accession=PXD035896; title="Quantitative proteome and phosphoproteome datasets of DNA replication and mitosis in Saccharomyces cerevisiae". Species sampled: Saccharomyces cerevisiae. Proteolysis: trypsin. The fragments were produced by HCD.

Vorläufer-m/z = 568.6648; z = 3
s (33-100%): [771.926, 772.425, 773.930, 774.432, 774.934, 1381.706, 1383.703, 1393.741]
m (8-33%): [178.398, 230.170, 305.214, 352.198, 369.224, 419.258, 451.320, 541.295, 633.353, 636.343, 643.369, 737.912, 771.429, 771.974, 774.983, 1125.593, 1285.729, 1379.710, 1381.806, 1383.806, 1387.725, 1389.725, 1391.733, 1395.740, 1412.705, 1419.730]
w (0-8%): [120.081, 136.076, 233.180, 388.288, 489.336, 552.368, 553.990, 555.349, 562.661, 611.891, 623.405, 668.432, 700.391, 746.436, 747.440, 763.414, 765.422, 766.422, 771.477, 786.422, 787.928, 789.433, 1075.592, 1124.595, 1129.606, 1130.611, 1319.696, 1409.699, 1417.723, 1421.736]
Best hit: (+304.21)-NPLSLTEATK(+304.21), carrying a sodium ion in place of a proton (+21.982 Da) at an undetermined site, fairly high
Source protein: Nucleoporin NUP2 (NUP2, P32499)
Measured neutral mass: 1702.973 Da
Marked peaks: y1 = 451.320, y2 = 552.368, y3 = 623.405, y4 = 774.432, y7 = 1075.592, y9 = 1285.729, y9 2+ = 643.369, b1 = 419.258, parent-H2O 3+ = 562.661, tag ion = 305.214